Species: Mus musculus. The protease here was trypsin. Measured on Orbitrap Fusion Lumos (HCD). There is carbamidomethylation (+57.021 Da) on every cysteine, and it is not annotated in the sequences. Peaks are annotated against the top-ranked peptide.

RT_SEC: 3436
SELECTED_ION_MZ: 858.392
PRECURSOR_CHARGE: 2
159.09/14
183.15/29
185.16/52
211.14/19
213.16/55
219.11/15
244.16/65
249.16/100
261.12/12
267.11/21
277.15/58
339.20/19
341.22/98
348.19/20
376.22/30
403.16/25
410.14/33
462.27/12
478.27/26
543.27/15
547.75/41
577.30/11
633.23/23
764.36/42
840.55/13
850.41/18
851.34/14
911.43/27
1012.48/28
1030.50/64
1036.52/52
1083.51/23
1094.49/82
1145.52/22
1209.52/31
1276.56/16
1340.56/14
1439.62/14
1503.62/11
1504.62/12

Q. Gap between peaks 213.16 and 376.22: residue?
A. The separation is 163.06, consistent with tyrosine (Y) at residue mass 163.06.

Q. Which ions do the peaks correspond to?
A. y2 at 244.16, y4 at 462.27, y5 at 577.30, y7 at 850.41, y9 at 1094.49, y9++ at 547.75, y10 at 1209.52, y11 at 1340.56, y12 at 1503.62, b2 at 213.16, b3 at 376.22, y9-CH4SO at 1030.50, y10-CH4SO at 1145.52, y11-CH4SO at 1276.56, y12-CH4SO at 1439.62, a2 at 185.16, YMD internal at 410.14, PM(+15.99)CLD internal at 633.23, y12 13C at 1504.62

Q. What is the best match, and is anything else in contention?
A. VLYMDPM(+15.99)CLDAFPK - very likely, 95%

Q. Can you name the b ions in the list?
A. b2 and b3.

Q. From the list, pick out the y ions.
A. y2, y4, y5, y7, y9, y10, y11 and y12.

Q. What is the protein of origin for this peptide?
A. Glutathione S-transferase class-mu 26 kDa isozyme (P08515, Schistosoma japonicum), residues 162 to 175.

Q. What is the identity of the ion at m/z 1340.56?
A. m/z 1340.56 is labelled y11, which refers to the last 11 residues (MDPMCLDAFPK), charge 1+.